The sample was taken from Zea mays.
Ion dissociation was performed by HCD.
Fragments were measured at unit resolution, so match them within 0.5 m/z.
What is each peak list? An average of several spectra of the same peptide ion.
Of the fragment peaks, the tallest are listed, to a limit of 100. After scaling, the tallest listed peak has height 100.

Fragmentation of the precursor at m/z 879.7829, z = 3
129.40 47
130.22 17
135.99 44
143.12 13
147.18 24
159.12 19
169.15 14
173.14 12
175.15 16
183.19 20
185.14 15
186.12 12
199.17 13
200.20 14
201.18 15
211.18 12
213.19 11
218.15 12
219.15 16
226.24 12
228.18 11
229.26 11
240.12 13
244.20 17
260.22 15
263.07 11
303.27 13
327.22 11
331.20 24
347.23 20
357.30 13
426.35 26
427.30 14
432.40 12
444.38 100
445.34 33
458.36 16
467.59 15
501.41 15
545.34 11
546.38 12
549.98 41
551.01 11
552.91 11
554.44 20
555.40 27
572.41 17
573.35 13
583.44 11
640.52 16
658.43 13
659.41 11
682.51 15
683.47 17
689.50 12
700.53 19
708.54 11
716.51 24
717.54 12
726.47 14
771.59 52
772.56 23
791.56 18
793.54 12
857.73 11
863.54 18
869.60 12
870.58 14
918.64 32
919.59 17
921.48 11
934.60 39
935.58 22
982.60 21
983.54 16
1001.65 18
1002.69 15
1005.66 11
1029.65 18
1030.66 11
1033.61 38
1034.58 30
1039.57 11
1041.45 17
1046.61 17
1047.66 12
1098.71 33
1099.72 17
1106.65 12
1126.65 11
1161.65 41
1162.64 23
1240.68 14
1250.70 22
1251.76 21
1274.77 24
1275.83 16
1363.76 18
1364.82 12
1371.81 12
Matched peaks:
| m/z | ion |
|---|---|
| 147.18 | y1 +K |
| 260.22 | y2 +L |
| 347.23 | y3 +S |
| 572.41 | y5 +QP |
| 700.53 | y6 +Q |
| 771.59 | y7 +A |
| 918.64 | y8 +F |
| 1046.61 | y9 +Q |
| 1161.65 | y10 +D |
| 1274.77 | y11 +I |
| 228.18 | b2 +KV |
| 716.51 | b7 |
| 863.54 | b8 +F |
| 432.40 | b8++ |
| 934.60 | b9 +A |
| 1250.70 | b12 +VC[Carbamidomethyl]G |
| 1363.76 | b13 +I |
| 554.44 | y5-H2O |
| 555.40 | y5-NH3 |
| 683.47 | y6-NH3 |
| 1029.65 | y9-NH3 |
| 1005.66 | a10 |
| 426.35 | b4-H2O or y4-H2O |
| 444.38 | y4 or b4 |
| 682.51 | b13++ or y6-H2O |
| 1033.61 | b10 or b19++ |
| 717.54 | b7 iso1 |
| 772.56 | y7 iso1 |
| 919.59 | y8 iso1 |
| 935.58 | b9 iso1 |
| 1030.66 | y9-NH3 iso1 |
| 1047.66 | y9 iso1 |
| 1162.64 | y10 iso1 |
| 1251.76 | b12 iso1 |
| 1275.83 | y11 iso1 |
| 1364.82 | b13 iso1 |
First choice: KVDTSNAFAVC[Carbamidomethyl]GIIDQFAQQPSLK (prob. 99%)
Mods: carbamidomethylation on C11
Calculated mass: 2636.3268 Da
Intensity explained: 45%
Order not fixed by the main ion series: K1-V2, D3-A7, V10-G12, Q20-P21